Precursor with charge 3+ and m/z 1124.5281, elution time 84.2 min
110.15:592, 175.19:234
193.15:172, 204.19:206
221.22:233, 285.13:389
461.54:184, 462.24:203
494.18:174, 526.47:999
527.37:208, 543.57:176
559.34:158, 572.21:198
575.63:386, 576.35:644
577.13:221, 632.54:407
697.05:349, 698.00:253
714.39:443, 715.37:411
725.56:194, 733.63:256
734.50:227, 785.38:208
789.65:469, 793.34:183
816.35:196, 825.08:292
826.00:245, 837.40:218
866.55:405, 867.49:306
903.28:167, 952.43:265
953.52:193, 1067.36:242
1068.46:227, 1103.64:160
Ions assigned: y1 175.19; y6 837.40; y7 952.43; y8 1067.36; b2 285.13; b5 572.21; b7 714.39; b8 785.38; b10²⁺ 526.47; b11²⁺ 575.63; b12²⁺ 632.54; b13²⁺ 697.05; b14²⁺ 725.56; b15²⁺ 789.65; b16²⁺ 825.08; b17-H2O²⁺ 866.55; b16-NH3²⁺ or b16-H2O²⁺ 816.35; immonium H 110.15; y7 M+1 953.52
Hits:
- HM(+15.99)TADAAAHEVIEGQATALEELDDEYLKER - 99%
Modifications: oxidation on M2 | Calculated mass: 3370.5623 Da | Residues whose order the peaks leave open: H1-M2, T3-D5, H9-E10, T17-L22, E25-E29

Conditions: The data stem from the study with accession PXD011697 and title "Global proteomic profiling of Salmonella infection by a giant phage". Origin (species): Salmonella phage SPN3US. Recorded for this sample: material: cells; medium: M9CA medium with glucose. Digested with trypsin. Source instrument: Orbitrap Fusion Lumos. Expect fragment mass errors of up to 0.5 m/z.